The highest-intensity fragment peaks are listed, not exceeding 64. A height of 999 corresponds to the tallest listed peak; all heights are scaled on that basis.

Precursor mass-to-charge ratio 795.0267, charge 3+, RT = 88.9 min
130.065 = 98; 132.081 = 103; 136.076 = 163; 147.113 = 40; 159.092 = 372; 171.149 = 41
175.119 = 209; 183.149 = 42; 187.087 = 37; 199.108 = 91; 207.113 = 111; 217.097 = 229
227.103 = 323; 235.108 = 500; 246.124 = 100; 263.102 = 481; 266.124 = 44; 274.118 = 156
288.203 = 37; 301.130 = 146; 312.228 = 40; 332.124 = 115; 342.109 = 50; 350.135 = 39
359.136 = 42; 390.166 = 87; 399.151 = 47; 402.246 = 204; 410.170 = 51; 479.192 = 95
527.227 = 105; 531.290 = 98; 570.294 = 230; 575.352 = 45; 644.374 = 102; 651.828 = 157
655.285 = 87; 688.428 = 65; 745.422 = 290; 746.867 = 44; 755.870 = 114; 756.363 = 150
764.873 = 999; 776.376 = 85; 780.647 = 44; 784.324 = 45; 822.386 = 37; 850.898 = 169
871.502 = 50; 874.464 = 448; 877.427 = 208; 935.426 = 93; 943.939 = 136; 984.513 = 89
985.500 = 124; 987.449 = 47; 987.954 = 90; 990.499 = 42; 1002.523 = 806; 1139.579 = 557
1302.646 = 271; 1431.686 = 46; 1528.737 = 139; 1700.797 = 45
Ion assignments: 175.119: y1 +R | 288.203: y2 +L | 402.246: y3 +N | 531.290: y4 +E | 644.374: y5 +L | 745.422: y6 +T | 874.464: y7 +E | 1002.523: y8 +Q | 1139.579: y9 +H | 570.294: y9++ | 1302.646: y10 +Y | 651.828: y10++ | 1431.686: y11 +E | 1528.737: y12 +P | 764.873: y12++ | 822.386: y13++ +D | 1700.797: y14 +G | 850.898: y14++ | 943.939: y15++ +W | 987.449: y16++ +S | 263.102: b2 +FD | 410.170: b3 +F | 984.513: y8-H2O | 985.500: y8-NH3 | 755.870: y12-H2O++ | 756.363: y12-NH3++ | 935.426: y15-NH3++ | 479.192: b4-H2O | 235.108: a2 | 199.108: int. PE-CO | 227.103: int. PE | 246.124: int. SW-CO | 266.124: int. HQ | 274.118: int. SW | 301.130: int. YH | 332.124: int. DFS-H2O | 350.135: int. DFS | 359.136: int. WGD | 390.166: int. PEY | 399.151: int. GDPE | 527.227: int. PEYH | 655.285: int. PEYHQ | 784.324: int. PEYHQE | 136.076: imm(Y) | 159.092: imm(W) | 987.954: y16++ M+1
Possible identities:
* FDFSWGDPEYHQETLENLR: almost certain
Modified residues: none | Molecular formula: C108H147N27O35 | Theoretical neutral mass: 2382.0553 Da | Matched intensity: 86% | Backbone bonds with an ion: 17 of 18 | Measured neutral mass: 2382.058 Da | Order not shown by the fragments: F1-D2

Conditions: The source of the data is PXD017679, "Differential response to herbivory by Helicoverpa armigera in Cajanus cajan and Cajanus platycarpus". Organism(s): Cajanus cajan. Sample conditions: material: leaf. Digestion of the proteins employed trypsin. Spectra were acquired on Q Exactive HF.